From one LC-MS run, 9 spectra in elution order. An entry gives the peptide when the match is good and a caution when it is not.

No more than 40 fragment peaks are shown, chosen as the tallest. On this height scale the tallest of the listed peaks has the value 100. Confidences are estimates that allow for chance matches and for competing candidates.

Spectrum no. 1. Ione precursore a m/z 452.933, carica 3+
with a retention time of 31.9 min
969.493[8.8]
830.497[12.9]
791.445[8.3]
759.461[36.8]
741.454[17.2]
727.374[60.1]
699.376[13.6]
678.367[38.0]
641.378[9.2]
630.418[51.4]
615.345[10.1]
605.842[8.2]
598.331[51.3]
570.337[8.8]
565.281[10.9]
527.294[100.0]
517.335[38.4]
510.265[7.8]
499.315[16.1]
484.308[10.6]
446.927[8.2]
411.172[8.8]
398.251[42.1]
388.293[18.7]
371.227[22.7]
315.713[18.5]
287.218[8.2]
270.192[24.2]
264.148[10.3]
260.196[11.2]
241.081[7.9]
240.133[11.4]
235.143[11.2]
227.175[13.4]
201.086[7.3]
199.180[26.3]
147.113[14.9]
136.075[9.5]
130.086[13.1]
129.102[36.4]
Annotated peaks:
147.113: y1+ +K
260.196: y2+ +L
388.293: y3+ +K
517.335: y4+ +E
630.418: y5+ +L
315.713: y5++
759.461: y6+ +E
830.497: y7+ +A
270.192: b2+ +RL
398.251: b3+ +Q
527.294: b4+ +E
264.148: b4++
598.331: b5+ +A
727.374: b6+ +E
969.493: b8+ +LE
605.842: b10++ +KL
129.102: y1-H2O+
130.086: y1-NH3+
741.454: y6-H2O+
371.227: y6-H2O++
510.265: b4-NH3+
570.337: a5+
699.376: a6+
446.927: parent-H2O+++
201.086: int. EA
Peptide call: RLQEAELEKLK
Estimated probability: 99%

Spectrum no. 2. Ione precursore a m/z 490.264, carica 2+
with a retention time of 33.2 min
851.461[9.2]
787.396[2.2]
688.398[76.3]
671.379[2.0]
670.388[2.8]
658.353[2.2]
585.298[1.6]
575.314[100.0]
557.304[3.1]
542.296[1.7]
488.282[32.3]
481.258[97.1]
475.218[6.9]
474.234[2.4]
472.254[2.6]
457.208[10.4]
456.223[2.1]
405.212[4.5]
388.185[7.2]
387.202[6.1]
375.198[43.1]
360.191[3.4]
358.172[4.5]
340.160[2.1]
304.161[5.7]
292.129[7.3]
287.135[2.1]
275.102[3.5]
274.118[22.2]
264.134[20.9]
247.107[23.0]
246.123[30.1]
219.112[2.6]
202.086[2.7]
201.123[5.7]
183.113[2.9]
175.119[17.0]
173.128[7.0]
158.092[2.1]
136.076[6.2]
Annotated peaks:
175.119: y1+ +R
304.161: y2+ +E
375.198: y3+ +A
488.282: y4+ +I
575.314: y5+ +S
688.398: y6+ +L
851.461: y7+ +Y
292.129: b2+ +QY
405.212: b3+ +L
158.092: y1-NH3+
287.135: y2-NH3+
358.172: y3-NH3+
557.304: y5-H2O+
670.388: y6-H2O+
274.118: b2-H2O+
275.102: b2-NH3+
387.202: b3-H2O+
388.185: b3-NH3+
474.234: b4-H2O+
475.218: b4-NH3+
658.353: b6-H2O+
787.396: b7-H2O+
264.134: a2+
481.258: parent-H2O++
173.128: int. LS-CO
183.113: int. LS-H2O
201.123: int. LS
136.076: imm(Y)
Peptide call: QYLSIAER
Estimated probability: 99%

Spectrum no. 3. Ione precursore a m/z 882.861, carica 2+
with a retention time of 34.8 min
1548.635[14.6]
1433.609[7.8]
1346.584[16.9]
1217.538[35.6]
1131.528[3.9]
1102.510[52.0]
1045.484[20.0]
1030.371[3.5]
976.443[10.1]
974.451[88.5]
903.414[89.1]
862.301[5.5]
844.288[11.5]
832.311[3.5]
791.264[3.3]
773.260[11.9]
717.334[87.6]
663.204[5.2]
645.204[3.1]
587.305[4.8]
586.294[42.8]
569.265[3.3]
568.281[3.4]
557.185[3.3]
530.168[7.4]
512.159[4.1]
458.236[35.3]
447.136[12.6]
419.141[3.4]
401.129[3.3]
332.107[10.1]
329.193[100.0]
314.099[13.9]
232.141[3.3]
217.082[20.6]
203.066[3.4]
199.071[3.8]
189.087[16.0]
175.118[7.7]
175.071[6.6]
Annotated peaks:
175.118: y1+ +R
232.141: y2+ +G
329.193: y3+ +P
458.236: y4+ +E
586.294: y5+ +Q
717.334: y6+ +M
903.414: y7+ +W
974.451: y8+ +A
1045.484: y9+ +A
1102.510: y10+ +G
1217.538: y11+ +D
1346.584: y12+ +E
1433.609: y13+ +S
1548.635: y14+ +N(deam)
217.082: b2+ +SE
332.107: b3+ +N(deam)
419.141: b4+ +S
663.204: b6+ +ED
791.264: b8+ +GA
862.301: b9+ +A
568.281: y5-H2O+
569.265: y5-NH3+
199.071: b2-H2O+
314.099: b3-H2O+
401.129: b4-H2O+
530.168: b5-H2O+
645.204: b6-H2O+
773.260: b8-H2O+
844.288: b9-H2O+
1030.371: b10-H2O+
189.087: a2+
175.071: int. N(deam)S-CO
203.066: int. N(deam)S
447.136: int. N(deam)SED
Peptide call: SEN(deam)SEDGAAWMQEPGR
Estimated probability: 99%

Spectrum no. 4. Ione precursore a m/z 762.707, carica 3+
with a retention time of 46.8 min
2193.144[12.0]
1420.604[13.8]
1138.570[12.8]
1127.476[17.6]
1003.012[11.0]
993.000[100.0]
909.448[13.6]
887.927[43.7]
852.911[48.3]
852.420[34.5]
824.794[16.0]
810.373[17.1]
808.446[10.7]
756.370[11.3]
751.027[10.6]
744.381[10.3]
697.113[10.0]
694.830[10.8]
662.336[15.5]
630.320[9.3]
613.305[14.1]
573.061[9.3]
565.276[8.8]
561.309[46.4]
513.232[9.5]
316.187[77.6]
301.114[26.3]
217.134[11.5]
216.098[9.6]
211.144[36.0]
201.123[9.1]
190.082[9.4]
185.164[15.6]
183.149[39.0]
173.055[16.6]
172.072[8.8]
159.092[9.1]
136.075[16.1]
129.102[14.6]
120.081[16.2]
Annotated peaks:
810.373: y8+
909.448: y9+ +V
1420.604: y13+
852.420: y16++ +GLI
887.927: y17++ +A
993.000: y19++ +PL
662.336: y19+++
173.055: b2+ +DG
301.114: b3+ +Q
756.370: parent-H2O+++
216.098: int. SGA
Peptide call: DGQPLAGLIQDHMVSGASMTTR selected as M+1
Estimated probability: 90%

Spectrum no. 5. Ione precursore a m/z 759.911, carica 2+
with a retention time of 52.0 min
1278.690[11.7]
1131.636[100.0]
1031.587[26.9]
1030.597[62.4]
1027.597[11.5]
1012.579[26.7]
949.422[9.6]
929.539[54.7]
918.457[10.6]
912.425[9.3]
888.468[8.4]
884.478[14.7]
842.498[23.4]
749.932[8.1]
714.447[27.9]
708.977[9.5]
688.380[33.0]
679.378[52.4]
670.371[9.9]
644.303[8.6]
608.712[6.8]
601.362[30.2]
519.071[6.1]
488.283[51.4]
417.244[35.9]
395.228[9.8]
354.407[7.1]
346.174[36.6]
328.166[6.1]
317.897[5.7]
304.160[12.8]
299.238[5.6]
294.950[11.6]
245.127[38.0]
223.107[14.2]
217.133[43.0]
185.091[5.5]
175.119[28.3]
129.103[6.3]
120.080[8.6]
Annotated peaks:
175.119: y1+ +R
304.160: y2+ +E
417.244: y3+ +L
488.283: y4+ +A
601.362: y5+ +L
714.447: y6+ +L
842.498: y7+ +Q
929.539: y8+ +S
1030.597: y9+ +T
1131.636: y10+ +T
1278.690: y11+ +F
688.380: y12++ +P
918.457: b8+
1012.579: y9-H2O+
679.378: y12-H2O++
223.107: b2-H2O+
217.133: int. PF-CO
245.127: int. PF
328.166: int. PFT-H2O
346.174: int. PFT
120.080: imm(F)
Peptide call: (ac)-TPFTTSQLLALER
Estimated probability: 99%

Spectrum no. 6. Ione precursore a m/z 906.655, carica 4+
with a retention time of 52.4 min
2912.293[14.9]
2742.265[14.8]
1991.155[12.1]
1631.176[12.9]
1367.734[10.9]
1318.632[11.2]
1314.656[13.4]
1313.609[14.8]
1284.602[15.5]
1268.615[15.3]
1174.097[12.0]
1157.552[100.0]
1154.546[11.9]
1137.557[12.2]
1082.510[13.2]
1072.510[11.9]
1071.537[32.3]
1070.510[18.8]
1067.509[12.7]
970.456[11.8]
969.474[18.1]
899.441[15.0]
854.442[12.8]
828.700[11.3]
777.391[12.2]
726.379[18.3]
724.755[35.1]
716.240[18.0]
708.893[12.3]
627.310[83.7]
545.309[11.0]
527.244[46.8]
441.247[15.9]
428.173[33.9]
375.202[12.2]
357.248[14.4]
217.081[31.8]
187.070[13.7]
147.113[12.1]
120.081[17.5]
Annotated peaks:
147.113: y1+ +K
441.247: y3+ +FF
627.310: y5+ +GE
726.379: y6+ +V
854.442: y7+ +Q
969.474: y8+ +D
1070.510: y9+ +T
1157.552: y10+ +S
899.441: y17++
217.081: b2+ +TD
527.244: y9-NH3++
187.070: int. DA
375.202: int. FVQ
120.081: imm(F)
Peptide call: TDADSESDNSDNNTIFVQGLGEGVSTDQVGEFFK selected as M+1
Estimated probability: 80%

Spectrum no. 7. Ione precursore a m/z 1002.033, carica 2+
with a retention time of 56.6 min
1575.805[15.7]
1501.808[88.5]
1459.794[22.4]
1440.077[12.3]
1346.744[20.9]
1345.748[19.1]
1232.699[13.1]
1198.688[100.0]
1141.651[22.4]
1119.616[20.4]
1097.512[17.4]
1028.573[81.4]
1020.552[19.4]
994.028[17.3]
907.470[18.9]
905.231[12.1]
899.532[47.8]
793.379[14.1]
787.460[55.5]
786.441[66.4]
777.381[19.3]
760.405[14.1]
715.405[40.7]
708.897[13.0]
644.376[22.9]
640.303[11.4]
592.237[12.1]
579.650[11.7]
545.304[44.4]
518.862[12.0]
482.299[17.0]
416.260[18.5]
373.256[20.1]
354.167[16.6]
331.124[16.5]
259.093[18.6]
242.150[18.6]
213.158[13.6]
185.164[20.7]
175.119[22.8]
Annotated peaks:
175.119: y1+ +R
416.260: y4+ +AAV
545.304: y5+ +E
644.376: y6+ +V
715.405: y7+ +A
786.441: y8+ +A
899.532: y9+ +L
1028.573: y10+ +E
1141.651: y11+ +L
1198.688: y12+ +G
1345.748: y13+ +F
1459.794: y14+ +N
213.158: b2+ +LV
640.303: b6-NH3+
185.164: a2+
242.150: int. AAV
331.124: int. SQD
1346.744: y13+ 13C
Peptide call: LVSQDNFGLELAAVEAAVR selected as M+1
Estimated probability: 85%

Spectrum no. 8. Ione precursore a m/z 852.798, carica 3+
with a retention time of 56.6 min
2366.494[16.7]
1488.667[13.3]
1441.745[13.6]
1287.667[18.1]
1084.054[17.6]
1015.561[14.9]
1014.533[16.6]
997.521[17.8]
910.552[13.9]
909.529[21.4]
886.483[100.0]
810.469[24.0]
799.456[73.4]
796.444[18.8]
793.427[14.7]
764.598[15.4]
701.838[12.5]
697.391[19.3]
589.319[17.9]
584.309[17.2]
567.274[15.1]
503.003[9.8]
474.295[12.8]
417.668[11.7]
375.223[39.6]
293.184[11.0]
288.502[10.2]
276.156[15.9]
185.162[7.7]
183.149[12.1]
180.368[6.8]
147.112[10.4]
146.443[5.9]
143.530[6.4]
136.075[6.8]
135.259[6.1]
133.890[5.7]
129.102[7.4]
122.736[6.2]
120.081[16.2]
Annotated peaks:
147.112: y1+ +K
276.156: y2+ +E
375.223: y3+ +V
474.295: y4+ +V
589.319: y5+ +D
799.456: y7+ +PI
886.483: y8+ +S
1014.533: y9+ +Q
584.309: b6+
697.391: b7+ +L
810.469: b8+ +L
909.529: b9+ +V
129.102: y1-H2O+
997.521: y9-NH3+
567.274: b6-NH3+
120.081: imm(F)
Peptide call: LGANEVLLVVGGFGSQQSPIDVVEK selected as M+1
Estimated probability: 90%

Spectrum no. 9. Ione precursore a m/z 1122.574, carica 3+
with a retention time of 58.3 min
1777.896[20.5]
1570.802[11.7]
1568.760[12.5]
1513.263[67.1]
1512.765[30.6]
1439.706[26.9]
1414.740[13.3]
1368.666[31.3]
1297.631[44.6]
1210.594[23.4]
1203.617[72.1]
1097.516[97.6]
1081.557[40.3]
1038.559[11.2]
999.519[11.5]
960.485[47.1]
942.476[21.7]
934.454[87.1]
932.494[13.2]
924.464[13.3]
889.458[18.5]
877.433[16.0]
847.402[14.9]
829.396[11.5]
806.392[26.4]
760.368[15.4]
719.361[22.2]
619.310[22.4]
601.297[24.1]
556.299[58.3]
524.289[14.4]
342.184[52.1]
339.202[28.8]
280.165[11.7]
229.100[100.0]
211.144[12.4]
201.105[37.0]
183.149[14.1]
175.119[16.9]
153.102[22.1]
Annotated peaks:
175.119: y1+ +R
556.299: y4+ +PFH
719.361: y5+ +Y
806.392: y6+ +S
877.433: y7+ +A
934.454: y8+ +G
1097.516: y9+ +Y
1210.594: y10+ +I
1297.631: y11+ +S
1368.666: y12+ +A
1439.706: y13+ +A
1777.896: y16+ +PLQ
889.458: y16++
1081.557: y20++
1203.617: y22++ +PF
1512.765: y28++
229.100: b2+ +PM
342.184: b3+ +L
760.368: b7+
847.402: b8+ +S
960.485: b9+ +L
1414.740: b13+
924.464: y17-NH3++
829.396: b8-H2O+
942.476: b9-H2O+
1570.802: b15-H2O+
201.105: a2+
932.494: a9+
183.149: int. LP-CO
211.144: int. LP
339.202: int. PLQ
619.310: int. PSSFSL
1513.263: y28++ 13C
Peptide call: PMLPSSFSLPFPISSPLQAASIYGASYPFHR
Estimated probability: 99%

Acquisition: organism=Homo sapiens. The digesting enzyme was trypsin. How were the ions fragmented? By HCD.